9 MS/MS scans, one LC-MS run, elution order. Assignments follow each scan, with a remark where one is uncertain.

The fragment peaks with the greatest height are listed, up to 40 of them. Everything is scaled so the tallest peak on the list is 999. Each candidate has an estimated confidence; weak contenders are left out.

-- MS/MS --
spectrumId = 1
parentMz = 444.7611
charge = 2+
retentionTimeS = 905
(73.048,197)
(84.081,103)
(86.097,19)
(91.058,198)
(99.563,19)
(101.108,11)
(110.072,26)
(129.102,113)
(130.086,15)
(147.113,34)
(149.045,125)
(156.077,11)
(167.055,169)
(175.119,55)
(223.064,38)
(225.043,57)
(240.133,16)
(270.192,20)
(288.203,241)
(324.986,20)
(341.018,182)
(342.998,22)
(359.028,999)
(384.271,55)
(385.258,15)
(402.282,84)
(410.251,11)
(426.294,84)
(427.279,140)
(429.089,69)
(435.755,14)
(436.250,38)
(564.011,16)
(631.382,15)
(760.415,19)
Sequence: KEKDIQK
Estimated confidence: fairly high, 85%
Theoretical neutral mass: 887.5076 Da | Matched intensity: 12% | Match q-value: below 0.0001 | Order taken from the database: K3-Q6
Fragment annotation: 129.10 (y1-H2O); 84.08 (imm(K-NH3)); 436.25 (precursor-NH3 2+); 147.11 (y1); 760.42 (y6); 86.10 (imm(L/I)); 240.13 (b2-H2O); 130.09 (y1-NH3); 631.38 (y5); 435.76 (precursor-H2O 2+); 101.11 (a1)

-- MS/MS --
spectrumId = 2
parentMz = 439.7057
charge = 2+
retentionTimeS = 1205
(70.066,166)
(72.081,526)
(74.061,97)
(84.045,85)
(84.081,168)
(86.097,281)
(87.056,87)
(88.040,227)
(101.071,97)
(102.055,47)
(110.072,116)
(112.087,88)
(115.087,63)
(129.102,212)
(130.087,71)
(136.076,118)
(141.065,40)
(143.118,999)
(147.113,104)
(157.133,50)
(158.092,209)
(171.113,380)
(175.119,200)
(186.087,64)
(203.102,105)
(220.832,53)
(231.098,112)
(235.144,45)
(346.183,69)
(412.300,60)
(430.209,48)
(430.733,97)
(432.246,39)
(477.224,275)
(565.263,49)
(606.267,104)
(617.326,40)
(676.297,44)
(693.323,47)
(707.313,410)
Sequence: NAQLDCSK
Estimated confidence: fairly high, 90%
Theoretical neutral mass: 877.3964 Da | Matched intensity: 29% | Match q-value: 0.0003 | Organism: Homo sapiens | Order taken from the database: N1-A2, L4-S7
Fragment annotation: 86.10 (imm(L/I)); 88.04 (imm(D)); 129.10 (y1-H2O); 158.09 (a2); 84.08 (imm(K-NH3)); 147.11 (y1); 101.07 (imm(Q)); 87.06 (a1); 84.05 (imm(Q-NH3)); 130.09 (y1-NH3); 186.09 (b2); 565.26 (y5); 693.32 (y6); 676.30 (y6-NH3)
Probably co-isolated: AVTEMNGR [z=2] - 171.11 (b2); 175.12 (y1); 346.18 (y3); 477.22 (y4); 606.27 (y5); 707.31 (y6)

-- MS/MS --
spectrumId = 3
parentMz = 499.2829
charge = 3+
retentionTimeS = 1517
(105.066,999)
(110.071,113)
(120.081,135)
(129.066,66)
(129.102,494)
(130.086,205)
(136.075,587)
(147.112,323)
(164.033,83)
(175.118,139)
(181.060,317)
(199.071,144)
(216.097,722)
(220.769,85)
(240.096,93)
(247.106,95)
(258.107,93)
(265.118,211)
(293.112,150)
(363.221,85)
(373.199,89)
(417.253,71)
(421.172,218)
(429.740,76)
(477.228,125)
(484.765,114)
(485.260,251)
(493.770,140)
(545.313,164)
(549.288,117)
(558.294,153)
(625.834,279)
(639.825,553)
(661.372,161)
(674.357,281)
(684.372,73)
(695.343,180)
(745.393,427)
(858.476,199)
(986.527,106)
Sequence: RVSAVEEVRSHVK
Estimated confidence: fairly high, 90%
Theoretical neutral mass: 1494.8267 Da | Matched intensity: 20% | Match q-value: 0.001 | Organism: Homo sapiens | Order taken from the database: R1-E7, V8-H11
Fragment annotation: 129.10 (y1-H2O); 147.11 (y1); 625.83 (b11 2+); 130.09 (y1-NH3); 661.37 (y12-H2O 2+); 120.08 (b2-NH3 2+); 110.07 (imm(H)); 363.22 (y6 2+)
Probably co-isolated: SQYEQLAEQNRK [z=3] - 216.10 (b2); 417.25 (y3); 545.31 (y4); 674.36 (y5); 745.39 (y6); 858.48 (y7)

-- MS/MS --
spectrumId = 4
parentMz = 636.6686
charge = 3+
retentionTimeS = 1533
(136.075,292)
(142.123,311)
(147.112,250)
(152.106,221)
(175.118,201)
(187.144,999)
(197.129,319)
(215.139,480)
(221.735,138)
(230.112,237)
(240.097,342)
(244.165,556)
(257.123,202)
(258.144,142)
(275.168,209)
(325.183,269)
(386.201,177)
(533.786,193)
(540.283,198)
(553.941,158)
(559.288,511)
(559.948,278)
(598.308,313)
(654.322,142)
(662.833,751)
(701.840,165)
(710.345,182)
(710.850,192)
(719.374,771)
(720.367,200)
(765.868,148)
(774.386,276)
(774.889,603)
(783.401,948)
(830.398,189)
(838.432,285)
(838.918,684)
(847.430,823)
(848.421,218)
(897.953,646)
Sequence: LTQQLEEERIQHQQK
Estimated confidence: high, 99%
Theoretical neutral mass: 1906.9861 Da | Matched intensity: 71% | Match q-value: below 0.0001 | Organism: Homo sapiens | Order taken from the database: E8-Q11, H12-Q13
Fragment annotation: 187.14 (a2); 783.40 (y12 2+); 847.43 (y13 2+); 719.37 (y11 2+); 662.83 (y10 2+); 838.92 (y13-NH3 2+); 897.95 (y14 2+); 774.89 (y12-NH3 2+); 215.14 (b2); 197.13 (b2-H2O); 598.31 (y9 2+); 838.43 (y13-H2O 2+); 774.39 (y12-H2O 2+); 325.18 (b3-H2O); 147.11 (y1); 230.11 (int TQ); 275.17 (y2); 257.12 (int QQ); 540.28 (y4); 533.79 (y8 2+); 710.85 (y11-NH3 2+); 386.20 (y3-NH3); 654.32 (y10-NH3 2+); 258.14 (y2-NH3)

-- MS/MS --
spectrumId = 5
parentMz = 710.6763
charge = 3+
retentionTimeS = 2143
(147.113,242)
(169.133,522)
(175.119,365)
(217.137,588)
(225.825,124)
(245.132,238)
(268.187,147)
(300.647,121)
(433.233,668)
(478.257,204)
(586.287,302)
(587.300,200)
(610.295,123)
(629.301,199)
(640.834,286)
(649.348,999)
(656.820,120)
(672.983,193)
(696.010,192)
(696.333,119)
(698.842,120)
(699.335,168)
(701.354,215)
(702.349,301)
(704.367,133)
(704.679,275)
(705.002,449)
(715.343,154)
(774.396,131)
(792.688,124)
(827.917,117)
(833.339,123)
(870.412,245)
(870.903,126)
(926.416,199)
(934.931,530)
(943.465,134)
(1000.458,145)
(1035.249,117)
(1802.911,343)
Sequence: LMENTEDWRPRPGTGQSR
Estimated confidence: fairly high, 90%
Theoretical neutral mass: 2129.0072 Da | Matched intensity: 60% | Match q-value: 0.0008 | Organism: Homo sapiens | Order taken from the database: N4-D7, W8-R9, P10-R11, P12-G15
Fragment annotation: 649.35 (y11 2+); 217.14 (a2); 934.93 (b16 2+); 705.00 (precursor-NH3 3+); 175.12 (y1); 586.29 (y15 3+); 702.35 (y7); 640.83 (y11-NH3 2+); 704.68 (precursor-H2O 3+); 870.41 (y15-NH3 2+); 245.13 (b2); 478.26 (y9 2+); 587.30 (y6-H2O); 629.30 (y16 3+); 926.42 (b16-NH3 2+); 672.98 (y17 3+); 1000.46 (y17-NH3 2+); 943.47 (y16 2+); 870.90 (b15 2+); 833.34 (b7)

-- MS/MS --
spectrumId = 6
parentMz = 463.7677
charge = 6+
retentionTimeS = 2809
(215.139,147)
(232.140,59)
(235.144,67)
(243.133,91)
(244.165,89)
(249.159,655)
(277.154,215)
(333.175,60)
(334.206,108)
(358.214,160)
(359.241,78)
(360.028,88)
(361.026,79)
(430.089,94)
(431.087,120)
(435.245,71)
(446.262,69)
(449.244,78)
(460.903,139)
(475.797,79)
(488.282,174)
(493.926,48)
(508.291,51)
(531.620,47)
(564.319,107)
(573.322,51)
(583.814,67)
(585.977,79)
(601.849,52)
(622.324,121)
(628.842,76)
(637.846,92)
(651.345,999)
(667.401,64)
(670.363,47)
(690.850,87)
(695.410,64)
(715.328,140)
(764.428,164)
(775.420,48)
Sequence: IHQIELIPNDQLVAVISGRNRHVR
Estimated confidence: low, 40%
Close rivals: HRPGELKPLPTVLPSIHQLHPASPR [very low, 15%]
The fragments do not clearly separate these candidates.
Fragment annotation under the best match: 651.35 (b11 2+)

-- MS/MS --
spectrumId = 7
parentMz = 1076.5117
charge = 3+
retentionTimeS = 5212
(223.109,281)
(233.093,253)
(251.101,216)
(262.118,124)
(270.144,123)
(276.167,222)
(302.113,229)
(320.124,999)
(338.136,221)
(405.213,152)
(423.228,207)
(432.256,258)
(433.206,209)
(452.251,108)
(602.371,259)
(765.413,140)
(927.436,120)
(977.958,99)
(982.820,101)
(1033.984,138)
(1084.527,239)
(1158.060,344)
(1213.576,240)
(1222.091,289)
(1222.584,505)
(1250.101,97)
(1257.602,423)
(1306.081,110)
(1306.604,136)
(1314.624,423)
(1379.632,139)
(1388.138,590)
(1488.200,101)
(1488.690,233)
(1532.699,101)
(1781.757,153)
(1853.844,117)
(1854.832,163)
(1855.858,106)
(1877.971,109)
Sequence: YSSIFNAQFTNVCGKPTLAEMGCYGLGVTR
Estimated confidence: fairly high, 90%
Theoretical neutral mass: 3226.5250 Da | Matched intensity: 40% | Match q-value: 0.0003 | Organism: Homo sapiens | Order taken from the database: Y1-S2, I4-V12, C13-G14, K15-C23, G25-L26, G27-V28, T29-R30
Fragment annotation: 320.12 (b3-H2O); 223.11 (a2); 602.37 (y6); 432.26 (y4); 233.09 (b2-H2O); 276.17 (y2); 338.14 (b3); 251.10 (b2); 433.21 (b4-H2O); 765.41 (y7); 1306.60 (y25-H2O 2+); 1855.86 (y18); 1532.70 (b14); 977.96 (b18-NH3 2+); 1250.10 (y24-NH3 2+)

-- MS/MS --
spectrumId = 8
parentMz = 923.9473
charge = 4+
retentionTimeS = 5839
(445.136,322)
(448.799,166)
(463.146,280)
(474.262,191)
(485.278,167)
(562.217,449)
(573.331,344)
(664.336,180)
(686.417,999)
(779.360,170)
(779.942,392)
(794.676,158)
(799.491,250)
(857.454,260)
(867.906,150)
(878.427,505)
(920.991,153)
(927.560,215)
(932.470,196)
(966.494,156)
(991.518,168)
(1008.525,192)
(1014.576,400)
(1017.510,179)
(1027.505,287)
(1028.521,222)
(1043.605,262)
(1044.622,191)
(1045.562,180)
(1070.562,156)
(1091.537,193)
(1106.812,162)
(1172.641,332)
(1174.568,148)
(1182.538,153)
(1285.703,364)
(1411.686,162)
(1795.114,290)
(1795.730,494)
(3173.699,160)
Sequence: AFISNLNEMNDYAGQHEVISENMASQIIVDLAR
Estimated confidence: low, 60%
Fragment annotation: 686.42 (y6); 1014.58 (y9); 573.33 (y5); 799.49 (y7); 927.56 (y8); 474.26 (y4)

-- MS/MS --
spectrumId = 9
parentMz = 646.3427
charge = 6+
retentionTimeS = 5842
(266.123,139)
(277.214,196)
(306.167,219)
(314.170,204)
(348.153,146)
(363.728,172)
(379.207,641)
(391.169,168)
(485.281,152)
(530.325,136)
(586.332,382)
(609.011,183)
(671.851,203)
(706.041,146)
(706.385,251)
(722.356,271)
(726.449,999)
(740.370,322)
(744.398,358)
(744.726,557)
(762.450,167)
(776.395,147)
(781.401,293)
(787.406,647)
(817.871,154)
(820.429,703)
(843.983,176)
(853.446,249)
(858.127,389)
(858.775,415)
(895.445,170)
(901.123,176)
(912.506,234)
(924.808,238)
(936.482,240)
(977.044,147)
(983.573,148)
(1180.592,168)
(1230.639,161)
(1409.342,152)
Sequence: IHQPYTLTFAELVEDYEHYIKEGLEKPVEIIR
Estimated confidence: high, 99%
Theoretical neutral mass: 3872.0036 Da | Matched intensity: 71% | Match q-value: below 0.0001 | Organism: Homo sapiens | Order taken from the database: I1-Q3, P4-T6, T8-F9, I20-L24, E25-K26, P27-V28, E29-R32
Fragment annotation: 726.45 (y6); 820.43 (y20 3+); 787.41 (y19 3+); 379.21 (b3); 744.73 (y18 3+ M+1); 858.13 (y21 3+); 744.40 (y18 3+); 740.37 (b6); 722.36 (b6-H2O); 853.45 (b7); 936.48 (b8-H2O); 924.81 (y23 3+); 912.51 (y15 2+); 314.17 (int AEL); 843.98 (y14 2+); 901.12 (y22 3+); 363.73 (y6 2+); 1180.59 (y19 2+); 762.45 (y13 2+); 983.57 (y8); 977.04 (y16 2+); 706.04 (y17 3+); 348.15 (int FAE); 266.12 (int HQ); 530.33 (y4)

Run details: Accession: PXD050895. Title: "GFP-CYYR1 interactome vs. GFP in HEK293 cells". Derived from Homo sapiens. Recorded for this sample: strain: HEK293; material: cell lysate; extract: GFP-Trap affinity pull-down. Protease for the digest: trypsin. Run on Q Exactive HF-X, fragmented with HCD.